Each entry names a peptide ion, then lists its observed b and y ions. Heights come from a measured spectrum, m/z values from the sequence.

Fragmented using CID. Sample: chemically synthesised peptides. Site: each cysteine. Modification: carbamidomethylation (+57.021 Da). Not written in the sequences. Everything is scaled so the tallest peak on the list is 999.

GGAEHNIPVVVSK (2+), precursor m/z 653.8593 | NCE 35
-----
628.40 999 y6
679.32 793 b7
1073.57 720 b11
496.80 668 y9++
855.53 658 y8
974.51 608 b10
741.49 337 y7
566.23 319 b6
452.19 295 b5
875.44 255 b9
992.59 238 y9
333.21 227 y3
234.14 217 y2
432.28 167 y4
487.76 156 b10++
596.84 140 y11++
1160.61 131 b12
561.32 84 y10++
537.29 73 b11++
531.35 56 y5
625.35 53 y12++
580.81 53 b12++
438.22 47 b9++
315.13 28 b4
776.37 24 b8
1121.63 13 y10
388.69 11 b8++
428.27 5 y8++
186.09 2 b3
340.16 2 b7++
371.25 2 y7++
-----

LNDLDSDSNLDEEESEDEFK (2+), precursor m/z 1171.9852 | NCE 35
-----
1256.48 999 y10
754.33 701 y6
1141.45 588 y9
1012.41 552 y8
1570.64 506 y13
1369.56 432 y11
1772.70 427 y15
883.37 385 y7
1087.49 333 b10
1483.61 297 y12
1589.64 285 b14
1685.67 248 y14
1058.42 229 y18++
538.25 198 y4
1202.52 195 b11
571.27 187 b5
667.29 158 y5
974.41 155 b9
1331.56 140 b12
1460.60 138 b13
1000.91 137 y17++
773.33 135 b7
456.25 83 b4
1920.75 82 b17
860.36 74 b8
423.22 56 y3
843.34 46 y14++
1676.68 41 b15
343.16 25 b3
1115.44 23 y19++
944.37 21 y16++
658.30 20 b6
886.85 17 y15++
-----

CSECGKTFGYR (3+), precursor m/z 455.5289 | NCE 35
-----
559.26 999 y9++
395.20 835 y3
494.74 727 y8++
602.77 683 y10++
542.27 574 y4
414.72 434 y7++
643.32 416 y5
412.16 290 b7++
322.16 229 y5++
271.64 214 y4++
722.26 212 b6
377.11 156 b3
594.16 155 b5
248.07 143 b2
386.21 140 y6++
537.14 111 b4
338.18 97 y2
175.12 91 y1
485.69 84 b8++
198.11 43 y3++
771.41 30 y6
514.20 28 b9++
823.31 17 b7
828.44 4 y7
970.38 4 b8
-----

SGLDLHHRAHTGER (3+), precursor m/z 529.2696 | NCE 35
-----
482.25 999 y8++
664.83 723 y11++
607.32 635 y10++
550.78 387 y9++
413.72 327 y7++
706.34 255 b13++
623.31 215 b6
721.37 197 y12++
458.74 172 b8++
494.26 170 b9++
373.17 165 b4
486.26 151 b5
462.23 142 y4
670.33 134 y6
599.29 127 y5
562.79 112 b10++
175.12 72 y1
749.88 71 y13++
258.14 63 b3
760.37 57 b7
641.82 46 b12++
361.18 39 y3
613.31 34 b11++
335.67 23 y6++
300.15 22 y5++
987.51 13 b9
304.16 11 y2
380.69 10 b7++
916.47 10 b8
312.16 9 b6++
826.43 8 y7
181.10 5 y3++
1213.63 1 y10
-----

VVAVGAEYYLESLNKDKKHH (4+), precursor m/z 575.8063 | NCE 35
-----
644.66 999 y16+++
734.38 522 y19+++
966.48 423 y16++
199.14 321 b2
701.36 132 y18+++
625.65 122 y15+++
270.18 119 b3
837.93 61 y13++
369.25 51 b4
369.54 51 y9+++
553.81 43 y9++
756.40 37 y12++
275.17 34 y4++
618.33 32 y10++
902.45 32 y14++
715.72 27 b19+++
937.97 18 y15++
906.49 17 y7
1016.02 14 y17++
450.25 10 y11+++
293.14 9 y2
627.33 9 b17+++
876.45 8 b16++
677.68 8 y17+++
426.27 7 b5
601.97 7 y14+++
789.41 6 b8
952.48 6 b9
510.29 5 y8++
1004.54 4 b18++
1065.56 3 b10
497.31 3 b6
674.87 3 y11++
421.23 2 y3
1194.60 2 b11
412.55 2 y10+++
264.82 1 y6+++
1051.54 1 y18++
792.45 1 y6
183.78 1 y4+++
-----

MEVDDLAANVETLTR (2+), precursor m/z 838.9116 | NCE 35
-----
903.49 999 y8
974.53 922 y9
619.34 443 y5
490.30 350 y4
832.45 317 y7
774.33 292 b7
718.41 255 y6
703.30 230 b6
1058.48 219 b10
1087.61 206 y10
1317.66 168 y12
1187.52 136 b11
1202.64 116 y11
590.21 89 b5
389.25 87 y3
959.41 80 b9
1416.73 79 y13
276.17 78 y2
708.87 77 y13++
475.19 72 b4
360.16 68 b3
261.09 65 b2
1401.66 52 b13
1502.70 41 b14
1288.57 41 b12
544.31 40 y10++
659.34 33 y12++
845.37 28 b8
1545.78 5 y14
452.25 4 y8++
-----

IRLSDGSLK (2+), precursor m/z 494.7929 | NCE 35
-----
585.34 999 b5
404.25 729 y4
842.47 639 b8
729.39 272 b7
719.39 172 y7
470.31 98 b4
260.14 75 y5++
260.20 75 y2
147.11 70 y1
642.36 65 b6
519.28 61 y5
438.25 50 y8++
606.31 43 y6
365.20 39 b7++
270.19 39 b2
347.23 39 y3
383.28 17 b3
321.68 10 b6++
360.20 6 y7++
293.17 5 b5++
875.49 4 y8
-----

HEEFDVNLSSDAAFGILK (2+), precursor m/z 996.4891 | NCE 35
-----
1235.66 999 y12
1008.54 735 y10
1334.73 657 y13
984.44 506 b8
658.25 504 b5
757.32 472 b6
719.45 466 y7
1725.87 451 y16
921.50 418 y9
1121.62 377 y11
871.36 366 b7
1449.76 334 y14
1596.83 289 y15
1273.53 275 b11
1415.61 251 b13
1732.78 202 b16
577.37 197 y5
1562.68 181 b14
1344.57 179 b12
834.47 166 y8
1071.47 165 b9
648.41 158 y6
543.22 149 b4
923.44 133 b17++
430.30 131 y4
810.35 119 b15++
866.89 111 b16++
1845.87 110 b17
1619.70 100 b15
396.15 100 b3
781.84 85 b14++
1158.51 84 b10
708.31 76 b13++
1854.91 52 y17
561.31 43 y11++
672.79 42 b12++
863.44 39 y16++
927.96 38 y17++
618.34 32 y12++
637.27 31 b11++
725.38 29 y14++
536.24 23 b9++
798.92 22 y15++
373.28 16 y3
461.26 15 y9++
-----

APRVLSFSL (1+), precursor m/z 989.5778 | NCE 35
-----
821.49 999 y7
858.48 609 b8
771.45 222 b7
918.54 104 y8
325.20 103 b3
537.35 76 b5
624.38 75 b6
424.27 60 b4
665.39 46 y6
566.32 13 y5
453.23 9 y4
366.20 6 y3
-----

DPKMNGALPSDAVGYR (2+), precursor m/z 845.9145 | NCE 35
-----
864.42 999 y8
565.31 332 y5
739.87 324 y14++
977.51 257 y9
1219.61 242 y12
1350.65 207 y13
1105.56 195 y11
827.41 175 b8
1011.49 113 b10
677.33 104 b14++
714.32 84 b7
1048.54 82 y10
1126.52 75 b11
472.22 72 b4
599.28 70 b12++
395.20 61 y3
341.18 49 b3
680.34 38 y6
1516.71 38 b15
1296.63 29 b13
767.37 27 y7
586.27 26 b5
494.27 24 y4
1353.65 21 b14
643.29 18 b6
675.83 17 y13++
1197.56 13 b12
758.86 12 b15++
338.18 12 y2
610.31 9 y12++
924.46 5 b9
489.26 5 y9++
553.29 4 y11++
432.71 3 y8++
414.21 3 b8++
1575.79 3 y15
1478.74 3 y14
506.25 3 b10++
-----

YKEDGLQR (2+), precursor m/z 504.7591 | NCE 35
-----
717.35 999 y6
473.28 770 y4
588.31 331 y5
423.23 227 y7++
292.17 223 b2
536.24 196 b4
421.21 188 b3
175.12 75 y1
593.26 68 b5
416.26 65 y3
834.40 61 b7
359.18 60 y6++
706.34 45 b6
303.18 36 y2
353.67 31 b6++
294.66 29 y5++
268.62 22 b4++
845.45 16 y7
297.13 14 b5++
237.15 9 y4++
-----

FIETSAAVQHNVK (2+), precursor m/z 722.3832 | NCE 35
-----
795.45 999 y7
592.31 923 y11++
866.48 795 y8
1054.56 715 y10
953.52 700 y9
625.34 640 y5
1183.61 556 y11
497.28 510 y4
1297.65 363 b12
649.32 355 b6
649.33 355 b12++
527.79 288 y10++
360.22 202 y3
1084.54 200 b10
578.28 175 b5
261.16 153 b2
1198.59 124 b11
819.42 124 b8
491.25 121 b4
390.20 121 b3
477.26 80 y9++
947.48 64 b9
599.80 37 b11++
398.23 30 y7++
433.75 29 y8++
246.18 22 y2
724.41 21 y6
1296.69 6 y12
-----